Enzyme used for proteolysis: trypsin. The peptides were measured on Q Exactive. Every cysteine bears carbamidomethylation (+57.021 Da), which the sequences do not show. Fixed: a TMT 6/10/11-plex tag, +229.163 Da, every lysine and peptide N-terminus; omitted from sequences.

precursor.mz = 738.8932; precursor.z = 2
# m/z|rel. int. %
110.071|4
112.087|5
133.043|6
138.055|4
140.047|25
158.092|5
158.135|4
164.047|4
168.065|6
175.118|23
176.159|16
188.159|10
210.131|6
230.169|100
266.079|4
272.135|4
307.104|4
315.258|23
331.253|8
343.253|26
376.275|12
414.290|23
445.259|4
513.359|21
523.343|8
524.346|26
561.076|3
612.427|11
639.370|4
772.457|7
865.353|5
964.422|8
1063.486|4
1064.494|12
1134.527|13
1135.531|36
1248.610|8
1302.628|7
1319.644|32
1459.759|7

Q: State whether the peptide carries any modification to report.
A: No, none to report.

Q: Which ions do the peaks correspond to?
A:
175.12: y1 +R
865.35: y7
964.42: y8 +V
1063.49: y9 +V
1134.53: y10 +A
343.25: b1 +I
414.29: b2 +A
513.36: b3 +V
612.43: b4 +V
772.46: b5 +C
158.09: y1-NH3
272.14: y2-NH3
315.26: a1
112.09: imm(R-NH3)
133.04: imm(C(cam))
230.17: cleaved tag

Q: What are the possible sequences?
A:
#1 IAVVCSSNQNR, 99%